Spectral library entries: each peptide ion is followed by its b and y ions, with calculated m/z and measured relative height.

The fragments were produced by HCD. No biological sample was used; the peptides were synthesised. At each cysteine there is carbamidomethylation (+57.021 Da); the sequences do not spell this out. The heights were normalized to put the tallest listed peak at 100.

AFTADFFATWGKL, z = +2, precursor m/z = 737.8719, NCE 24
132.102 (2) y1
219.113 (66) b2
260.197 (14) y2
317.218 (46) y3
320.160 (40) b3
391.198 (8) b4
503.298 (42) y4
506.225 (17) b5
604.345 (37) y5
628.819 (30) y11++
653.293 (17) b6
675.382 (35) y6
702.353 (7) y12++
800.361 (14) b7
822.451 (45) y7
871.398 (7) b8
969.519 (42) y8
972.446 (8) b9
1084.546 (69) y9
1155.583 (53) y10
1158.526 (4) b10
1256.631 (100) y11

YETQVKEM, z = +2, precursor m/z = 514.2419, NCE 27
150.058 (16) y1
279.101 (5) y2
293.113 (64) b2
368.189 (11) y6++
394.161 (6) b3
407.196 (28) y3
439.716 (4) b7++
506.264 (27) y4
522.219 (5) b4
621.288 (6) b5
634.323 (11) y5
735.371 (100) y6
749.383 (3) b6
864.413 (20) y7
878.425 (14) b7

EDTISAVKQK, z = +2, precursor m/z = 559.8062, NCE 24
147.113 (18) y1
245.077 (14) b2
275.171 (9) y2
346.124 (25) b3
403.266 (20) y3
437.771 (52) y8++
459.209 (13) b4
495.285 (13) y9++
573.372 (22) y5
660.404 (100) y6
773.488 (17) y7
874.536 (15) y8